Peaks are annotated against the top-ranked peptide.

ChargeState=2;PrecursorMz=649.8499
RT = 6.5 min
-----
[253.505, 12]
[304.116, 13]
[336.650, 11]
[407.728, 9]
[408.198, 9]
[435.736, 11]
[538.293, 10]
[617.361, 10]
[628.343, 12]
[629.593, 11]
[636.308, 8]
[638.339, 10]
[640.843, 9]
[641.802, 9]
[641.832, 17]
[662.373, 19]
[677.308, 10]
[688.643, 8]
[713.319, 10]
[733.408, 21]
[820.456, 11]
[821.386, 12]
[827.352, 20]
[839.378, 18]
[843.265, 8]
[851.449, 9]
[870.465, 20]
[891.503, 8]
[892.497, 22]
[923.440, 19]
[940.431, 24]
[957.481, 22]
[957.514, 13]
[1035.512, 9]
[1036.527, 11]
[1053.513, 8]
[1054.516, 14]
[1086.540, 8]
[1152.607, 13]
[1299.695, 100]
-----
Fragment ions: 662.373 (y6), 733.408 (y7 +A), 870.465 (y8 +H), 435.736 (y8++), 957.514 (y9 +S), 839.378 (b8), 940.431 (b9 +T), 1053.513 (b10 +L), 1152.607 (b11 +V), 821.386 (b8-H2O), 1035.512 (b10-H2O), 640.843 (prec-H2O++), 304.116 (internal SDT)
First choice: IDLSHASDTLVK (99%)
PTMs: none; Calculated mass: 1297.6878 Da; Mass error: -1.9 ppm; Explained intensity: 32%; Cleavages seen: 8 of 11; Source protein: Dipeptidase 3 (Dpep3, Q9DA79); Residues: 262-273; Precursor neutral mass: 1297.685 Da; Cleavage: one end was not made by the enzyme; Residues the ladder does not order: I1-L3, S7-D8

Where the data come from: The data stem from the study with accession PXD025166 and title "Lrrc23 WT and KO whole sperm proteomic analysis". Species: Mus musculus. Sample details: material: sperm; genotype: wild type; extract: urea lysate, trypsin digest. Protein cleavage by trypsin. Mass spectrometer: timsTOF Pro.